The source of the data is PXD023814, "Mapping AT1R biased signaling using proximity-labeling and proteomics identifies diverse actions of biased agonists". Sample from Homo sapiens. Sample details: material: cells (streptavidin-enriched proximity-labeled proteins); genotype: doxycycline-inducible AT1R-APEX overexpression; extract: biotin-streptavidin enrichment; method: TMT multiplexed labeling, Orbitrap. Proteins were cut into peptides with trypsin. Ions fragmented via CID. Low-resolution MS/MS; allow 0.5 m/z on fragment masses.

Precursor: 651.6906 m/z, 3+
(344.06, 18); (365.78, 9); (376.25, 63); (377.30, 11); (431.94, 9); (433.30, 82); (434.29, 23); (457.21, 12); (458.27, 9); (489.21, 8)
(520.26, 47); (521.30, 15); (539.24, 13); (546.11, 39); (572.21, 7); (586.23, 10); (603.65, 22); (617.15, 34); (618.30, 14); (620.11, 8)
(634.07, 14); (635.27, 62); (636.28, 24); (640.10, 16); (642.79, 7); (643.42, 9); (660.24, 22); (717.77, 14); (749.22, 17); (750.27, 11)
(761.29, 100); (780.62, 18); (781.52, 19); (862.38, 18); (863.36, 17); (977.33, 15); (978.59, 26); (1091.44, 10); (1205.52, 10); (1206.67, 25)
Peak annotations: {"y1": 376.25, "y1 iso1": 377.30, "y2": 433.30, "y2 iso1": 434.29, "b2": 457.21, "y3": 520.26, "y3 iso1": 521.30, "y8++ or b7++": 546.11, "b3": 586.23, "b8++": 603.65, "y4": 635.27, "y4 iso1": 636.28, "b9++": 660.24, "b10++": 717.77, "b4 or y11++": 749.22, "b11++": 761.29, "b5": 862.38, "b6": 977.33, "y8": 1091.44, "b8": 1205.52}
Candidate sequences:
  [TMT6plex]-QVEYLDLDLDSGK[TMT6plex] 99%
Modified residues: a TMT 6/10/11-plex tag on the N-terminus and a TMT 6/10/11-plex tag on K13; Molecular formula: C81[13C]8H143N17[15N]2O29; Calculated monoisotopic mass: 1952.0508 Da; Error: -0.4 ppm; Share of listed intensity explained: 68%; Bond coverage: 9 of 12; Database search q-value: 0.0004; Source protein: GRB2-associated-binding protein 1 (GAB1, Q13480); Location: 624-636; Organism: Homo sapiens; Neutral mass: 1952.050 Da; Residues whose order the peaks leave open: Q1-V2, Y4-L5, L7-D8